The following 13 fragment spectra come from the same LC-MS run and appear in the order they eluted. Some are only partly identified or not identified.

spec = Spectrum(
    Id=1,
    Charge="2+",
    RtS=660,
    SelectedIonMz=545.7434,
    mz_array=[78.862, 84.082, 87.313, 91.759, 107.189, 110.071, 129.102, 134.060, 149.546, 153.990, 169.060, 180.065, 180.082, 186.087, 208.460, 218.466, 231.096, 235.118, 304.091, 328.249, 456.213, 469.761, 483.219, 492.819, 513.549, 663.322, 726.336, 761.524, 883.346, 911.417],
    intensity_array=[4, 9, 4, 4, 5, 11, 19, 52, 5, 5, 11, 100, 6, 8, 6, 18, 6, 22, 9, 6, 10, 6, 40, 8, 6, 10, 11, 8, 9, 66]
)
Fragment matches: none
Sequences that fit: no reliable match

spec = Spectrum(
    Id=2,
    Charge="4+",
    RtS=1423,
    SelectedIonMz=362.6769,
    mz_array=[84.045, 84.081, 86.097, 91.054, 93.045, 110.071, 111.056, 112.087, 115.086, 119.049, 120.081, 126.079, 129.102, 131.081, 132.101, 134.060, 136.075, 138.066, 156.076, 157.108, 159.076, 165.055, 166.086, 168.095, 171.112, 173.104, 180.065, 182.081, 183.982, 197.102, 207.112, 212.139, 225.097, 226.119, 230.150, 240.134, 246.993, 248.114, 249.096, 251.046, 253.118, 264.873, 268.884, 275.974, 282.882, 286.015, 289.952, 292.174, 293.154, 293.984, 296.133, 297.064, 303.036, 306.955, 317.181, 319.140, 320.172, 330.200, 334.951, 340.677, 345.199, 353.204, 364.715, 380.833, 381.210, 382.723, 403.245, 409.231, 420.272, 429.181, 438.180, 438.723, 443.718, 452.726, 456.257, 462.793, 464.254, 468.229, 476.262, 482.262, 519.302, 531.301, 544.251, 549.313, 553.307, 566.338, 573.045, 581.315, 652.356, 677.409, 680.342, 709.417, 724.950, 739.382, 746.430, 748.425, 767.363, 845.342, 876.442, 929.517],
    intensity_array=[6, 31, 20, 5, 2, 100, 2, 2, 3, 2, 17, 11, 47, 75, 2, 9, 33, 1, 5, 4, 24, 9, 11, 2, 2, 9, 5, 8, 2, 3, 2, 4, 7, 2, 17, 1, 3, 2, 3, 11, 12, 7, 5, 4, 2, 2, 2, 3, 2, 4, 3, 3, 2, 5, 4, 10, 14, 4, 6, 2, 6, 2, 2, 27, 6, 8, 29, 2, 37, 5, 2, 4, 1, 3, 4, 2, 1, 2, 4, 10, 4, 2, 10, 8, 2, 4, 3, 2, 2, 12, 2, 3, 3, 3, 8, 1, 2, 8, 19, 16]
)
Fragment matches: 182.081 -> y(1) +Y; 319.140 -> y(2) +H; 544.251 -> y(4) +PQ; 225.097 -> b(2) +HS; 296.133 -> b(3) +A; 680.342 -> b(6) +LDR; 340.677 -> b(6) 2+; 452.726 -> b(8) 2+ +SH; 443.718 -> b(8)-H2O 2+; 197.102 -> a(2); 652.356 -> a(6); 456.257 -> internal ALDR; 84.045 -> immonium Q-NH3; 86.097 -> immonium L/I; 110.071 -> immonium H; 112.087 -> immonium R-NH3; 136.075 -> immonium Y
Sequences that fit:
- HSALDRSHPQHY	fairly confident

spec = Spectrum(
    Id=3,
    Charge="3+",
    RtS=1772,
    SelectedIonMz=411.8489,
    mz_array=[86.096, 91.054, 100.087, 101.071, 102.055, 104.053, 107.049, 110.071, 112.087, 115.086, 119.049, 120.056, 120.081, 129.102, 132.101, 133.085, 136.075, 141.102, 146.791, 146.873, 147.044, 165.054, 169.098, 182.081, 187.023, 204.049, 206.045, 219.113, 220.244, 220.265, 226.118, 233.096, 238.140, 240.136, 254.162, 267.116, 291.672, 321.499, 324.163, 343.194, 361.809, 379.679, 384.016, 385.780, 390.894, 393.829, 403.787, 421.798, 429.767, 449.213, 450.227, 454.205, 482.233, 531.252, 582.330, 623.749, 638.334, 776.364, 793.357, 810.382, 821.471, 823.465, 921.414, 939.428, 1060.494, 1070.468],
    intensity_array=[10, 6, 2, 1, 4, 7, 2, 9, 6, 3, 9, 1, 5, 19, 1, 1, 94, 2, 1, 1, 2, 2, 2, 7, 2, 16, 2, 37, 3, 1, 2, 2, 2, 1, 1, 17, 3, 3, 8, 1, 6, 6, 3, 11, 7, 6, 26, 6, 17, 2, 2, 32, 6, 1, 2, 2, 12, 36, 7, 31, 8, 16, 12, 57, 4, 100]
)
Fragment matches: 182.081 -> y(1) +Y; 482.233 -> y(4) +GSR; 638.334 -> y(5) +R; 810.382 -> y(7) +GD; 939.428 -> y(8) +E; 1070.468 -> y(9) +M; 793.357 -> y(7)-NH3; 921.414 -> y(8)-H2O; 267.116 -> a(2); 102.055 -> immonium E; 104.053 -> immonium M; 112.087 -> immonium R-NH3; 136.075 -> immonium Y
Sequences that fit:
- YMEGDRGSRY	confident

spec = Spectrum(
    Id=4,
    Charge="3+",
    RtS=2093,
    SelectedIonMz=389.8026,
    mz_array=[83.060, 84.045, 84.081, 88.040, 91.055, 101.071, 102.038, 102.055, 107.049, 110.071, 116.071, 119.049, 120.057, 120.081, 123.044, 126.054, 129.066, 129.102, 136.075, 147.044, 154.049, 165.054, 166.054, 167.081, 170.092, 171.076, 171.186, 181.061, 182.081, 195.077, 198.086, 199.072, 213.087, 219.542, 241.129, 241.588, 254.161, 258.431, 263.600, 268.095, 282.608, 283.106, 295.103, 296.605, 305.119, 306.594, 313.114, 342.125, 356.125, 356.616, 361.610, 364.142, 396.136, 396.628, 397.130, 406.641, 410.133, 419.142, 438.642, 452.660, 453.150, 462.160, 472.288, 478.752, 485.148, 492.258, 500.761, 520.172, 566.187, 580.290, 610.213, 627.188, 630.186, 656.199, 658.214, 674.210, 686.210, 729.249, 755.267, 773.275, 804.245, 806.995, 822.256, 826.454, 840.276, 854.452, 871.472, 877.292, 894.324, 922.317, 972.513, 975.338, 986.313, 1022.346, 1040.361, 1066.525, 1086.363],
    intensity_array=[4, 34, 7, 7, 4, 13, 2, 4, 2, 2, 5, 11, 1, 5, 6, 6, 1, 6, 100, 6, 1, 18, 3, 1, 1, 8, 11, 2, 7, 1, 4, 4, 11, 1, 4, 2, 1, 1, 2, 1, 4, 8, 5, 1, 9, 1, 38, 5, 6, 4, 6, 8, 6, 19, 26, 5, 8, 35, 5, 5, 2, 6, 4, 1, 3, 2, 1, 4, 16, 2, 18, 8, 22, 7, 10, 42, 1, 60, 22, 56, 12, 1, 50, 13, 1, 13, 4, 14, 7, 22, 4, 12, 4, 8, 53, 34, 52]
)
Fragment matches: none
Sequences that fit: no reliable match

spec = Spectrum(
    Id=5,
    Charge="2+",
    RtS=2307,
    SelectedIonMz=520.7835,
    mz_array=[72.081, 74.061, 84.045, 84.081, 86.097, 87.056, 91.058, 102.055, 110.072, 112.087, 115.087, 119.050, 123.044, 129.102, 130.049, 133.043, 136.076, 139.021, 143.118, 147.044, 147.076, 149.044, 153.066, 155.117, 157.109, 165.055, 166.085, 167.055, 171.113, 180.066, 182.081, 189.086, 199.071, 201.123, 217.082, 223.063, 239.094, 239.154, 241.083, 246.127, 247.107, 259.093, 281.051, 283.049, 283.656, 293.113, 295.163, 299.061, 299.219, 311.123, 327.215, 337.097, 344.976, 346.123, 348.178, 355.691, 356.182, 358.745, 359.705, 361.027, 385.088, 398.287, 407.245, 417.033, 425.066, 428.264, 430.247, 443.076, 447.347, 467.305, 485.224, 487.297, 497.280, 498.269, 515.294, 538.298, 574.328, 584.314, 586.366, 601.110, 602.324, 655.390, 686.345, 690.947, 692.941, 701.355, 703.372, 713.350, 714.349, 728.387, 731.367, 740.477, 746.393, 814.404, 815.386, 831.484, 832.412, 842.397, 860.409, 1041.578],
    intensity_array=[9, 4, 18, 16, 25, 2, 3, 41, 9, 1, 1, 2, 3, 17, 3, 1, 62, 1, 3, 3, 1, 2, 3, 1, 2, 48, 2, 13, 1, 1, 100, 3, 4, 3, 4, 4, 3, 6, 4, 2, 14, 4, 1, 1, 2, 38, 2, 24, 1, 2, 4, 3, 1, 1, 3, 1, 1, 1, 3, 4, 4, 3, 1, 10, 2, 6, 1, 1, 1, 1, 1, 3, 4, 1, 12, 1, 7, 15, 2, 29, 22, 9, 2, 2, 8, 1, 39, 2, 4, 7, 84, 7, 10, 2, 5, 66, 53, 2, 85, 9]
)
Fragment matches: none
Sequences that fit: unassigned

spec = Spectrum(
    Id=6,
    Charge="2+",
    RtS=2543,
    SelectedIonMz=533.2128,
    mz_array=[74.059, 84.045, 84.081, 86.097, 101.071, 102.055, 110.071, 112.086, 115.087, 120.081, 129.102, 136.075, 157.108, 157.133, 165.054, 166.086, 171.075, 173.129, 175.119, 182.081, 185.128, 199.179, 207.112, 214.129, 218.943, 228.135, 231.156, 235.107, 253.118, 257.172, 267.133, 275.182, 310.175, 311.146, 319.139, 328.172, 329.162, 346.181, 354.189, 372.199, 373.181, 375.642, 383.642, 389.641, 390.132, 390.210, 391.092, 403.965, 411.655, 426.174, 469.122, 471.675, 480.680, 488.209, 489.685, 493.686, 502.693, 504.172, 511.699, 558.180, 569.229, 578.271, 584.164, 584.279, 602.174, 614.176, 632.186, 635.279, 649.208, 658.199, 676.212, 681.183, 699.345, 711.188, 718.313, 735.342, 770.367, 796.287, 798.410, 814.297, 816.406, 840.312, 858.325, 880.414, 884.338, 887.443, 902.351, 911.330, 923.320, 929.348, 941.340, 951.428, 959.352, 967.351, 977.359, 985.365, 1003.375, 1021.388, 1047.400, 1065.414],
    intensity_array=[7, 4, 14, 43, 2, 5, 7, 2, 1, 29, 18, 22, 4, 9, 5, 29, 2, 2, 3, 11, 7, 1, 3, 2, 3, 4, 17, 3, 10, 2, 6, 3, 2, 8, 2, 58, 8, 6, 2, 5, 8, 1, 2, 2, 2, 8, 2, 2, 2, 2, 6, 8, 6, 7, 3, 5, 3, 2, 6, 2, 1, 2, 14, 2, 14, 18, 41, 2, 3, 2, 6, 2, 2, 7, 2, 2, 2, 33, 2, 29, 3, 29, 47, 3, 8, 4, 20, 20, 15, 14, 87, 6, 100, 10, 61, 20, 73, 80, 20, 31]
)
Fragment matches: none
Sequences that fit: unassigned

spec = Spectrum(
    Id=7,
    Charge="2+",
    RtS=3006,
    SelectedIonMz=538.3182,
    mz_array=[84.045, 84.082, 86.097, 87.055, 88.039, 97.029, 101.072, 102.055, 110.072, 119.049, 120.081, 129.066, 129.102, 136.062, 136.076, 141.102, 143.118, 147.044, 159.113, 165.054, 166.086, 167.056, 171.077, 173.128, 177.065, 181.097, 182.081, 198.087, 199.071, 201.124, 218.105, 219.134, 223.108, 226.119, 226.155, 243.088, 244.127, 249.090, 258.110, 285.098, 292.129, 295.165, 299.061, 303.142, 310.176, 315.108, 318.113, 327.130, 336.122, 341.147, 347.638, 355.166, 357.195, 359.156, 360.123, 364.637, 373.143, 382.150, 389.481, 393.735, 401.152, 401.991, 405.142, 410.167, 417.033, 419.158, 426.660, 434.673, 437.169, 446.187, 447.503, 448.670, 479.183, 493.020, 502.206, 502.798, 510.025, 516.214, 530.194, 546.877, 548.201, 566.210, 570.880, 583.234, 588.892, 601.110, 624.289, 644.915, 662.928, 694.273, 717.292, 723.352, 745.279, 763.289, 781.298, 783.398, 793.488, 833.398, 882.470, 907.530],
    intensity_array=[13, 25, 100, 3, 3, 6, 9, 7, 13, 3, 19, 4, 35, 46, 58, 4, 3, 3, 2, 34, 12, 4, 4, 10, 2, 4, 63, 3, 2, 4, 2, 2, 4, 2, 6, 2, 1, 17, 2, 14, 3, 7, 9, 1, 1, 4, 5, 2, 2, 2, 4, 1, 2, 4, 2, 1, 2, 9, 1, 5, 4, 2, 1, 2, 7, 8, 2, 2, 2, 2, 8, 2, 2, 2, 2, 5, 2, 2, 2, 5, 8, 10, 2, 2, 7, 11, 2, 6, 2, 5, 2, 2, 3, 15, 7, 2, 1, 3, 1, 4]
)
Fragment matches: none
Sequences that fit: no reliable match

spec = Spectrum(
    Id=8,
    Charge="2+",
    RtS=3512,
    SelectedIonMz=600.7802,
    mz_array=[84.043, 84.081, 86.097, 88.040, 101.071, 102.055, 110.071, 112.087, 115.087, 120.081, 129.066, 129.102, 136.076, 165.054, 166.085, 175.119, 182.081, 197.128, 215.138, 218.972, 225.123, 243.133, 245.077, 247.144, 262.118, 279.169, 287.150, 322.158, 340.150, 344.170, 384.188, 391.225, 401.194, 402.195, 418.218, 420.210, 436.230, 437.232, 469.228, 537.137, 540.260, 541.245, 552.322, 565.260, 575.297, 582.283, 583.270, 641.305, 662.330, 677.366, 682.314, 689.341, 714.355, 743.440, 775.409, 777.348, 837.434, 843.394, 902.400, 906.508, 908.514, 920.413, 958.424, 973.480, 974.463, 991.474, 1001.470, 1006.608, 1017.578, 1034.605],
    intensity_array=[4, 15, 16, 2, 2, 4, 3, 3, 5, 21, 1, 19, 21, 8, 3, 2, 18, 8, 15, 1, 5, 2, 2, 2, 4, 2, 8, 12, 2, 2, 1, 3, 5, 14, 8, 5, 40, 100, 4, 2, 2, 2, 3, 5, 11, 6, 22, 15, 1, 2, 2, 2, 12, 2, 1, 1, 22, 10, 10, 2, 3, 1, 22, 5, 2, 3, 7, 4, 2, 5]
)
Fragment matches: 182.081 -> y(1) +Y; 714.355 -> y(6); 843.394 -> y(7) +E; 958.424 -> y(8) +D; 243.133 -> b(2) +EL; 920.413 -> b(8); 225.123 -> b(2)-H2O; 340.150 -> b(3)-H2O; 682.314 -> b(6)-H2O; 902.400 -> b(8)-H2O; 1001.470 -> b(9)-H2O; 102.055 -> a(1); 215.138 -> a(2); 84.043 -> immonium E-H2O; 86.097 -> immonium L/I; 88.040 -> immonium D; 112.087 -> immonium R-NH3; 136.076 -> immonium Y
Sequences that fit:
- ELDEGRYGVY	confident

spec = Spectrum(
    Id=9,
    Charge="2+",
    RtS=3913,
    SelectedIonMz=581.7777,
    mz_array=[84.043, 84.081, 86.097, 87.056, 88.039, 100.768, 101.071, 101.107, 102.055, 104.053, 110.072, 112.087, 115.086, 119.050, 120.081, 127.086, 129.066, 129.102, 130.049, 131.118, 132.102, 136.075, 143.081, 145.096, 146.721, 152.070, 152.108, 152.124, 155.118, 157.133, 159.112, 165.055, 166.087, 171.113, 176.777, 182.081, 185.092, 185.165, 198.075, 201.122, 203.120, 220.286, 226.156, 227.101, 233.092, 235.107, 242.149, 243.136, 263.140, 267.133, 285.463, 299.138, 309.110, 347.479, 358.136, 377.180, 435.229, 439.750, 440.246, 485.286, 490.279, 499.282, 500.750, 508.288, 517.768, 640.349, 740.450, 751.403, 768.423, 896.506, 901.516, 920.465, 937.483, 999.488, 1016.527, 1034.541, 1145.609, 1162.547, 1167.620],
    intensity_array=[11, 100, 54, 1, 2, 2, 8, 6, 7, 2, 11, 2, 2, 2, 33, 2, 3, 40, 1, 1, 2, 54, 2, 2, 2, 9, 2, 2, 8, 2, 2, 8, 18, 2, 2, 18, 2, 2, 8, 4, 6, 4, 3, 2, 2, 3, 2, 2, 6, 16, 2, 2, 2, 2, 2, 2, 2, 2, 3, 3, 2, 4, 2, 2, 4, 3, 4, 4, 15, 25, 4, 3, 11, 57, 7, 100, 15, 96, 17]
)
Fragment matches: none
Sequences that fit: no peptide assigned

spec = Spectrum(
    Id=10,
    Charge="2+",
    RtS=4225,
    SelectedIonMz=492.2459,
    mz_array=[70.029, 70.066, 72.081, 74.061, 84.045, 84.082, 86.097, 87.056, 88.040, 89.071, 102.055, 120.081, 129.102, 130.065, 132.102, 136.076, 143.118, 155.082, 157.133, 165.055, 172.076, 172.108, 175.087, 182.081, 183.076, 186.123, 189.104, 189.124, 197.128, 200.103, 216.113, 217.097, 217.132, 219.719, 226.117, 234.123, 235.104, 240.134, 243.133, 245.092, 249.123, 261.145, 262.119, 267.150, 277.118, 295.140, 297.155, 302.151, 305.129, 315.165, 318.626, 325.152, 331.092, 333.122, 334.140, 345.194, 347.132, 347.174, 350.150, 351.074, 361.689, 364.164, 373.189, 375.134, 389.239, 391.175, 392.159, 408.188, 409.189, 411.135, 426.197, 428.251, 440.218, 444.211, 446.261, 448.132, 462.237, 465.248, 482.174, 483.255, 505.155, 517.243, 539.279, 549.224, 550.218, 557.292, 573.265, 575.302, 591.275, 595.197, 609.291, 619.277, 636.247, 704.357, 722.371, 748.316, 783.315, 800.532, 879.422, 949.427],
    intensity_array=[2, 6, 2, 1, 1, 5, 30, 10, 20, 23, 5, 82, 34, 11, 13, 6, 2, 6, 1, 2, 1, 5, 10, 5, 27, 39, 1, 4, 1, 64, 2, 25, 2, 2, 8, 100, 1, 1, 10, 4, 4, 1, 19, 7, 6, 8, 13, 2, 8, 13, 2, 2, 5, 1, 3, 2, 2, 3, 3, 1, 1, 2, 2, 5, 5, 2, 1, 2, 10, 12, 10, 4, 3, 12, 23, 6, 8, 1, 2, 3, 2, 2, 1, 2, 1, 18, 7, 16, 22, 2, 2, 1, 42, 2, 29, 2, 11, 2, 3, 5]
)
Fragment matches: 132.102 -> y(1) +L; 261.145 -> y(2) +E; 389.239 -> y(3) +K; 446.261 -> y(4) +G; 575.302 -> y(5) +E; 722.371 -> y(6) +F; 361.689 -> y(6) 2+; 262.119 -> b(2) +NF; 409.189 -> b(3) +F; 243.133 -> y(2)-H2O; 428.251 -> y(4)-H2O; 557.292 -> y(5)-H2O; 704.357 -> y(6)-H2O; 245.092 -> b(2)-NH3; 391.175 -> b(3)-H2O; 392.159 -> b(3)-NH3; 87.056 -> a(1); 234.123 -> a(2); 297.155 -> internal EGK-H2O; 315.165 -> internal EGK; 334.140 -> internal FEG; 444.211 -> internal EGKE; 462.237 -> internal FEGK; 84.045 -> immonium E-H2O; 84.082 -> immonium K-NH3; 86.097 -> immonium L/I; 102.055 -> immonium E; 120.081 -> immonium F
Sequences that fit:
- NFFEGKEL	confident

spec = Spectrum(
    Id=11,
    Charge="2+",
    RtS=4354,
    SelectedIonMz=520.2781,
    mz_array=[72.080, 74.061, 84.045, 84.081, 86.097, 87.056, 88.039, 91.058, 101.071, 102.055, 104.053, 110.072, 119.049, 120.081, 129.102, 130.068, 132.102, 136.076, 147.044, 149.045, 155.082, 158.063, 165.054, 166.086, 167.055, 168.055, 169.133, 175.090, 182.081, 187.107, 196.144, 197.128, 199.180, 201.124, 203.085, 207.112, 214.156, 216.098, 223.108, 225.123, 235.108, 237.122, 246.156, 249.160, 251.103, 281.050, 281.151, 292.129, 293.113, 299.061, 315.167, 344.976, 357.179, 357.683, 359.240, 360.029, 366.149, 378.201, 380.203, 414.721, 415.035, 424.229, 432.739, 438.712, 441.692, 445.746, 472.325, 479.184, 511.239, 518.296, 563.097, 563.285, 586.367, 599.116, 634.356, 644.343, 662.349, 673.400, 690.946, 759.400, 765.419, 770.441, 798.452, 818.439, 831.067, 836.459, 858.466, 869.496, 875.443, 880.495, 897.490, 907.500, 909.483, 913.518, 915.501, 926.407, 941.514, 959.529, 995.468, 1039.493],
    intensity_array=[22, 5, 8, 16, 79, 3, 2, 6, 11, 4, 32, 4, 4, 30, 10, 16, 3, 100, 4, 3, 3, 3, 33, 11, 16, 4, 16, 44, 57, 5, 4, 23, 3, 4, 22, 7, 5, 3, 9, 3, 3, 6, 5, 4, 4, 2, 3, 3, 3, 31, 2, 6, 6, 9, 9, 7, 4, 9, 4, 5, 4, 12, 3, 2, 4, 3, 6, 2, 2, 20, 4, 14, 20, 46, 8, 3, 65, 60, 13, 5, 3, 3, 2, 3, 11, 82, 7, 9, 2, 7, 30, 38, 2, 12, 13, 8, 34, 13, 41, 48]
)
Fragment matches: 182.081 -> y(1) +Y; 281.151 -> y(2) +V; 378.201 -> y(3) +P; 563.285 -> b(5); 662.349 -> b(6) +V; 759.400 -> b(7) +P; 380.203 -> b(7) 2+; 858.466 -> b(8) +V; 644.343 -> b(6)-H2O; 634.356 -> a(6); 72.080 -> immonium V; 74.061 -> immonium T; 84.081 -> immonium K-NH3; 88.039 -> immonium D; 120.081 -> immonium F; 136.076 -> immonium Y
Sequences that fit:
- KTDAFVPVY	tentative

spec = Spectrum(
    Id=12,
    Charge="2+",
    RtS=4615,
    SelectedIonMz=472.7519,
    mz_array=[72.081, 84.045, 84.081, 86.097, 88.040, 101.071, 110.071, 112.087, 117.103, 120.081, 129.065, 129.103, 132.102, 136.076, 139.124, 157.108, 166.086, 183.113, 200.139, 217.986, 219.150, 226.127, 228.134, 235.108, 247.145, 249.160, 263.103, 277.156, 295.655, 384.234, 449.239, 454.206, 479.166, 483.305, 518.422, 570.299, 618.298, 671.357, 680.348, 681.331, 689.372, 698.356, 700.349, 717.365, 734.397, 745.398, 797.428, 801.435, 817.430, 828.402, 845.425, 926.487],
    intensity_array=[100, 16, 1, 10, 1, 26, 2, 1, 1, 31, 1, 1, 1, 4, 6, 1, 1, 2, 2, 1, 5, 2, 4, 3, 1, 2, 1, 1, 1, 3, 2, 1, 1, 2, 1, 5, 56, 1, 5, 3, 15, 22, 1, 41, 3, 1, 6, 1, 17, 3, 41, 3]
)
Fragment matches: none
Sequences that fit: no confident match

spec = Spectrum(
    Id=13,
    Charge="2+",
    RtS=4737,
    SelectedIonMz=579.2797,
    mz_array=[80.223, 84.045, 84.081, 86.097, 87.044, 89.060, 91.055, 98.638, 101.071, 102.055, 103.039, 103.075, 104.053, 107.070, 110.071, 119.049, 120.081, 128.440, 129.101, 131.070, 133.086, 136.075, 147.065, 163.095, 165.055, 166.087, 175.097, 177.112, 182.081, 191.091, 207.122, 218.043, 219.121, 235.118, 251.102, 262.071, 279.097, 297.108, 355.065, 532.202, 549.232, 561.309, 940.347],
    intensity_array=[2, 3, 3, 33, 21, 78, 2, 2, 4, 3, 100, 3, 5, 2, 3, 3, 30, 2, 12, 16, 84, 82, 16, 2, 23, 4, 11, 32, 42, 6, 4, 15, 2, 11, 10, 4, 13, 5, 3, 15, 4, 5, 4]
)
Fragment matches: none
Sequences that fit: no reliable match

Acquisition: Origin (species): Homo sapiens. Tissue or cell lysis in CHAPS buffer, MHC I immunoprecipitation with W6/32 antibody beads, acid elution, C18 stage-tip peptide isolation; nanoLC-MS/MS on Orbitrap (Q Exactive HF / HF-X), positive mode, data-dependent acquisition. Sample details: extract: MHC class I immunoprecipitated peptides. Prep note: protease digestion skipped.